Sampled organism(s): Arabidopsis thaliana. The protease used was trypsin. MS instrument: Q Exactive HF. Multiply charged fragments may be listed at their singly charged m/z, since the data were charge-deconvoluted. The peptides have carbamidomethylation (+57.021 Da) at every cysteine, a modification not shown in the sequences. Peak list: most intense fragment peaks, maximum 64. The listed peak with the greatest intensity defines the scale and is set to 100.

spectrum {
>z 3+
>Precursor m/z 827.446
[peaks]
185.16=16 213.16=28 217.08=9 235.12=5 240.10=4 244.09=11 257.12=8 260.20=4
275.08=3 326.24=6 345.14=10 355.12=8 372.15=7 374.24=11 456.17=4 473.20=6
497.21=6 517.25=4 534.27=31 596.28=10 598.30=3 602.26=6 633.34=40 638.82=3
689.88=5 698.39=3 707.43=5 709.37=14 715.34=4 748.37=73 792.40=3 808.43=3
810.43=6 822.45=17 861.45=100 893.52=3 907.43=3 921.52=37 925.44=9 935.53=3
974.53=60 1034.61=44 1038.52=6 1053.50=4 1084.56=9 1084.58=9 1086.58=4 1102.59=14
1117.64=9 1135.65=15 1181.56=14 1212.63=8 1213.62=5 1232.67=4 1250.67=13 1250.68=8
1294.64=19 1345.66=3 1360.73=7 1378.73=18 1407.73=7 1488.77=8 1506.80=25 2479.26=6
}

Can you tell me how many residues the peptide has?
Peptide length = 21 residues.

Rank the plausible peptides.
1) VLLPHFDVLTDQQLLDVCNLK 0.99

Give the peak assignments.
861.45 y7 | 748.37 y6 | 974.53 y8 | 1034.61 b9 | 633.34 y5 | 921.52 b8 | 534.27 y4 | 213.16 b2 | 1506.80 b13 | 1378.73 b12 | 822.45 b7 | 185.16 a2 | 1135.65 b10 | 1102.59 y9 | 709.37 int(PHFDVL) | 1250.67 b11 | 244.09 int(DQ) | 374.24 y3 | 596.28 int(PHFDV) | 345.14 int(TDQ) | 1117.64 b10-18 | 1084.58 y9-18 | 217.08 int(TD) | 1488.77 b13-18 | 1212.63 y10-18 | 257.12 int(QQ) | 372.15 int(DQQ) | 1360.73 b12-18 | 497.21 int(PHFD) | 326.24 b3 | 473.20 int(TDQQ) | 1213.62 y10-17 | 235.12 int(PH) | 689.88 b12^2+ | 707.43 b6 | 1232.67 b11-18 | 260.20 y2 | 275.08 int(CN) | 893.52 a8

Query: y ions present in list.
y2, y3, y4, y5, y6, y7, y8 and y9.